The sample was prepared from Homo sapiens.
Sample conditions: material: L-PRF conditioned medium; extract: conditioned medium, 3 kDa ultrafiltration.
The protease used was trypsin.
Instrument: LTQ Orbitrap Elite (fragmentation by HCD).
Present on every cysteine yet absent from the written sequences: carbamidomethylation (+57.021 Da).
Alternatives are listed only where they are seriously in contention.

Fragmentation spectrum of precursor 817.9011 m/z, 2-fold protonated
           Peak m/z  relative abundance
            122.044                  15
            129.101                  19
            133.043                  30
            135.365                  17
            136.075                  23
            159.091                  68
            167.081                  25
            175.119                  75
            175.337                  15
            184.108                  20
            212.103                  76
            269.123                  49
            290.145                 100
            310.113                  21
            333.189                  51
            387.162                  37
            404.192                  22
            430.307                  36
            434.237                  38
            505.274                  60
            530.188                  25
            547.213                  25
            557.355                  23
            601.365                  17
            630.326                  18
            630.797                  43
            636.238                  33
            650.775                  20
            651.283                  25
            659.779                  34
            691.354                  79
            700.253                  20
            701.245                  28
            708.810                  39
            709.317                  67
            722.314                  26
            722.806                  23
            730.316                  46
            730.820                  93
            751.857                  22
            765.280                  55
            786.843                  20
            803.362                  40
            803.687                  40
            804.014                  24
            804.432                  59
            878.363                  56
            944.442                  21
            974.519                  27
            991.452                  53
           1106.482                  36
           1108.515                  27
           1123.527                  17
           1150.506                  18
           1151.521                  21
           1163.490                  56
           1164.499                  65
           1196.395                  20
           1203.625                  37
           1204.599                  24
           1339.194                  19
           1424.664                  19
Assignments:
129.101,y1-H2O
136.075,imm. Y
159.091,imm. W
184.108,a2
212.103,b2
269.123,b3
333.189,y2
434.237,y3
505.274,y4
530.188,b5-NH3
547.213,b5
691.354,y5
701.245,b7-NH3
804.432,y6
944.442,b9
1203.625,y10
Possible identities:
1. PNGYDNGIIWATWK	0.99
Mods: none
Chemical formula: C77H107N19O21
Monoisotopic mass: 1633.7889 Da
Precursor error: -0.8 ppm
Matched intensity: 30%
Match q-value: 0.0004
Source protein: Fibrinogen gamma chain (FGG, P02679)
Position in protein: 386-399
Taxon: Homo sapiens
Measured neutral mass: 1633.788 Da
Peptide ends: one end was not made by the enzyme
Order taken from the database: P1-N2, N6-I8, W13-K14